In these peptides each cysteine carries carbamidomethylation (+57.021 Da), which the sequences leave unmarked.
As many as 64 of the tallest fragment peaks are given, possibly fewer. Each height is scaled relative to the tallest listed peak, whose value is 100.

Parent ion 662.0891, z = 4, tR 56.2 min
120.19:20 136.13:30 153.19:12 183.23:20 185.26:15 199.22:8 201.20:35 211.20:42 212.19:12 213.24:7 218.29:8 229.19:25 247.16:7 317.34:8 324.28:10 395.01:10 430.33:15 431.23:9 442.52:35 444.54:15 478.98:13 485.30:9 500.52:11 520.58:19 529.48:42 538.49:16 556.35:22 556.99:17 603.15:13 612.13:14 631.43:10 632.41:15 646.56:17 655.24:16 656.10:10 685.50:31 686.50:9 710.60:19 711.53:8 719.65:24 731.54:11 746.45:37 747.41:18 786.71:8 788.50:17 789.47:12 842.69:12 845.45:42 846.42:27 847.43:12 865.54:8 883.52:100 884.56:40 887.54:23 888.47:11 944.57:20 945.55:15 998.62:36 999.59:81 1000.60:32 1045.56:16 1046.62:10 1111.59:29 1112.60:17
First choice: PIHHFVGVSTFSQYTVVDENAVAK
Estimated confidence: fairly high, 90%
Chemical formula: C121H181N31O36; Matched intensity: 45%; Cleavages seen: 17 of 23; Precursor neutral mass: 2644.327 Da
Marked peaks:
* 120.19 = immonium F
* 136.13 = immonium Y
* 183.23 = a2
* 201.20 = y2-17
* 211.20 = b2
* 218.29 = y2
* 317.34 = y3
* 395.01 = b7^2+
* 444.54 = b8^2+
* 485.30 = b4
* 538.49 = b10^2+
* 612.13 = b11^2+
* 631.43 = y6
* 632.41 = b5
* 646.56 = b12-18^2+
* 655.24 = b12^2+
* 710.60 = b13-18^2+
* 719.65 = b13^2+
* 731.54 = b6
* 746.45 = y7
* 747.41 = y7 iso1
* 788.50 = b7
* 842.69 = b15-18^2+
* 845.45 = y8
* 846.42 = y8 iso1
* 887.54 = b8
* 888.47 = b8 iso1
* 944.57 = y9
* 945.55 = y9 iso1
* 1045.56 = y10
* 1046.62 = y10 iso1

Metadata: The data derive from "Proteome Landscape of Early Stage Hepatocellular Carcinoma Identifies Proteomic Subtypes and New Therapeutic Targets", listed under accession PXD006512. Biological source: Homo sapiens. Protease: trypsin. Data were collected with HCD fragmentation on Orbitrap Fusion. Fragment masses are of low resolution, good to about 0.5 m/z.